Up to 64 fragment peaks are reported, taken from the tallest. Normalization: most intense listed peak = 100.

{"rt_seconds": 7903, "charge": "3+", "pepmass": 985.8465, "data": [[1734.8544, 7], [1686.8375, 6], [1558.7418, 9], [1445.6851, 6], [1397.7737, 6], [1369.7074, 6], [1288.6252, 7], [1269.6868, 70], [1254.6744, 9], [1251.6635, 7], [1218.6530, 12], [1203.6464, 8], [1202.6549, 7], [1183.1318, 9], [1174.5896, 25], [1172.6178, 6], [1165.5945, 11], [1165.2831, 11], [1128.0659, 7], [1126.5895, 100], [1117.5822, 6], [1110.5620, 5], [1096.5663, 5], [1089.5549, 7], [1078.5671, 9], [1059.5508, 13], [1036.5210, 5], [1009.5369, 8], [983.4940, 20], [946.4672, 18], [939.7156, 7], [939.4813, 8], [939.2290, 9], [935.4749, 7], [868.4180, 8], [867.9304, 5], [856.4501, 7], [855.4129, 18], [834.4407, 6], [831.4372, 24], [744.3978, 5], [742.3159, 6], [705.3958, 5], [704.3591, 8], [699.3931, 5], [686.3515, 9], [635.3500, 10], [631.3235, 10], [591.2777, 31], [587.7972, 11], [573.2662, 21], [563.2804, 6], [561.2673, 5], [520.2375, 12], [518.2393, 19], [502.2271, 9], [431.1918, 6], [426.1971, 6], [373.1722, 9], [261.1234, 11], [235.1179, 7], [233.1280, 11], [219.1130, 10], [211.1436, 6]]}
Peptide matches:
1) AFTEAAIPHFSSGELKPLIDSILPMDR: near certain
Formula: C134H211N33O40S | Calculated mass: 2954.5212 Da | Bond coverage: 14 of 26 | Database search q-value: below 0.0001 | Protein: Enoyl reductase (ER) domain-containing protein (NEMVEDRAFT_v1g220205, A7T010) | Measured neutral mass: 2954.518 Da
Assigned peaks:
211.14  int IP
219.11  b2
235.12  int PH
373.17  int TEAA
431.19  b4-H2O
502.23  b5-H2O
518.24  y4
520.24  b5
563.28  a6
573.27  b6-H2O
591.28  b6
631.32  y5
635.35  y11++
686.35  b7-H2O
699.39  y12++
704.36  b7
744.40  y6
831.44  y7
946.47  y8
1009.54  y18++
1059.55  y9
1117.58  y20-H2O++
1126.59  y20++
1183.13  y21++
1218.65  y22++
1251.66  y11-H2O
1269.69  y11
1397.77  y12
1445.69  b14
1558.74  b15
1686.84  b16

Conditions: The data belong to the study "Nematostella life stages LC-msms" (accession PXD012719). The sample is from Nematostella vectensis. Protease for the digest: trypsin. The instrument in this experiment was Q Exactive; ions were fragmented by HCD.